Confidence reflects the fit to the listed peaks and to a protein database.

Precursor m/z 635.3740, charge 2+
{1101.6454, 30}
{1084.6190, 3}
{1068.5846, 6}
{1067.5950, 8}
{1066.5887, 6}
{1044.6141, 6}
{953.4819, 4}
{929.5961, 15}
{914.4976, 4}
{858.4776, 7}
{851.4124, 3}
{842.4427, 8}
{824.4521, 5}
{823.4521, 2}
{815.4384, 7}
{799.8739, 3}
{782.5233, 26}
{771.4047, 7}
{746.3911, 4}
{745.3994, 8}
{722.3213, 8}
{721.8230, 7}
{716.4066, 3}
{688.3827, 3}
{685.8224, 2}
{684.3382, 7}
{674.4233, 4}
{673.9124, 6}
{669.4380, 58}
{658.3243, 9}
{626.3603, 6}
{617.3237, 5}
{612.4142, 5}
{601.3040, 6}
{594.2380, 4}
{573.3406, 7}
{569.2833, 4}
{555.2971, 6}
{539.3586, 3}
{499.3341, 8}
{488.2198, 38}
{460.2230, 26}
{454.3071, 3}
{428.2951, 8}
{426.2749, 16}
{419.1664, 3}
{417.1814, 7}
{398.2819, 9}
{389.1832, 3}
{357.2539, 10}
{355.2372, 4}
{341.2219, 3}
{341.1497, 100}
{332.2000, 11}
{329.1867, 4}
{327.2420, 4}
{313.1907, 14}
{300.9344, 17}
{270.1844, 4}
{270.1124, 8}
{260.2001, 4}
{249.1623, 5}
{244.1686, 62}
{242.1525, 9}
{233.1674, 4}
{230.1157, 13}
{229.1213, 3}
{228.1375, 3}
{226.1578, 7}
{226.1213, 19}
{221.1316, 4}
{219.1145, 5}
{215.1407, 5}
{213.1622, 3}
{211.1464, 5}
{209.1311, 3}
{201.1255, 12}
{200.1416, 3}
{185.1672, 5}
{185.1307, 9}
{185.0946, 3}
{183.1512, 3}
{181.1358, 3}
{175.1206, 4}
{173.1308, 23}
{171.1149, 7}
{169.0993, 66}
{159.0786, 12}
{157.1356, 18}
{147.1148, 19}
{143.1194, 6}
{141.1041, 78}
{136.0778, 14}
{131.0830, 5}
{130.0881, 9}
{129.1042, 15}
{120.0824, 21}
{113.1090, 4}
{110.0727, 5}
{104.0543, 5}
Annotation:
147.11  y1 +K
244.17  y2 +P
357.25  y3 +L
428.30  y4 +A
499.33  y5 +A
612.41  y6 +L
669.44  y7 +G
782.52  y8 +I
929.60  y9 +F
1044.61  y10 +D
1101.65  y11 +G
169.10  b2 +[+26.0157]-AA
226.12  b3 +G
341.15  b4 +D
488.22  b5 +F
601.30  b6 +I
658.32  b7 +G
771.40  b8 +L
842.44  b9 +A
129.10  y1-H2O
130.09  y1-NH3
226.16  y2-H2O
1084.62  y11-NH3
141.10  a2
460.22  a5
626.36  precursor-H2O++
143.12  IG-CO internal
157.14  LA-CO internal
171.11  IG internal
183.15  LP-CO internal
185.13  LA internal
211.15  LP internal
242.15  GLA internal
313.19  GLAA internal
355.24  IGLA internal
120.08  F immonium
Sequences that fit:
* [+26.0157]-AAGDFIGLAALPK [fairly high]
Calculated monoisotopic mass: 1268.7129 Da | Explained intensity: 66% | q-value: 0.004 | Protein match: Small ribosomal subunit protein uS14 (rpsN, A0AB35FWS2) | Species: Leuconostoc gelidum | Order not shown by the fragments: A1-A2

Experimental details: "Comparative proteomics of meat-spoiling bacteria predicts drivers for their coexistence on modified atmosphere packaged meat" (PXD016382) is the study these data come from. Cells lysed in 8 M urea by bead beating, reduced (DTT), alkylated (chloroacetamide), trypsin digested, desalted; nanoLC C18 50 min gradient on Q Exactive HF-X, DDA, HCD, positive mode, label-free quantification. Sample conditions: material: bacterial cells; medium: meat simulation medium; time: exponential growth phase. Proteolysis was carried out with trypsin. Setup: Q Exactive HF-X, HCD.